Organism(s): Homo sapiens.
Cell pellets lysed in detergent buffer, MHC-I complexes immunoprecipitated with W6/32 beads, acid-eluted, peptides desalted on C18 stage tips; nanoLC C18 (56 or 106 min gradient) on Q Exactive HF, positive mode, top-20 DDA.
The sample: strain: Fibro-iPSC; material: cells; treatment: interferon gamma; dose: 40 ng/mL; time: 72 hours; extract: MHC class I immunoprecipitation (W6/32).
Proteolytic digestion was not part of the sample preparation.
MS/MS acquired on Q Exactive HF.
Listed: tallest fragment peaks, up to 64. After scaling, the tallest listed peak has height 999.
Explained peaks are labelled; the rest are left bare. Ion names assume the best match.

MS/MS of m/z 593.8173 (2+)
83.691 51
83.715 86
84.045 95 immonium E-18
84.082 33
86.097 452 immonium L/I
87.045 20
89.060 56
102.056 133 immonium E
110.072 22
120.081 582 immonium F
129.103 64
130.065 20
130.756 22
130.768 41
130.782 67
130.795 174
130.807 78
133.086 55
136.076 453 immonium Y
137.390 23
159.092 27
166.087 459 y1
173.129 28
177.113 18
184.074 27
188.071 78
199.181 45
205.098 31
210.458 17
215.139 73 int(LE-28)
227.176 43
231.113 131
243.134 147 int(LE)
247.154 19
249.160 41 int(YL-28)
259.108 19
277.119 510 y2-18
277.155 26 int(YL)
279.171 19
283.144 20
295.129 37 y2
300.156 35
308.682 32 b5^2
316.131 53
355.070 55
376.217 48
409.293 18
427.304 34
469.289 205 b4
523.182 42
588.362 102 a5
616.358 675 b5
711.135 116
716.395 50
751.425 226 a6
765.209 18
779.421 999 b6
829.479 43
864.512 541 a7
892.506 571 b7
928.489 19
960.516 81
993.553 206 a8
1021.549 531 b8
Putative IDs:
  RAIQFYLEF, probability 0.99
Modified residues: none
Elemental formula: C58H83N13O14
Error: +1.5 ppm
Matched intensity: 78%
Bond coverage: 5 of 8
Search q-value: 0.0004
From protein: Clathrin heavy chain 1 (CLTC, Q00610)
Taxon: Homo sapiens
Order not fixed by the main ion series: R1-Q4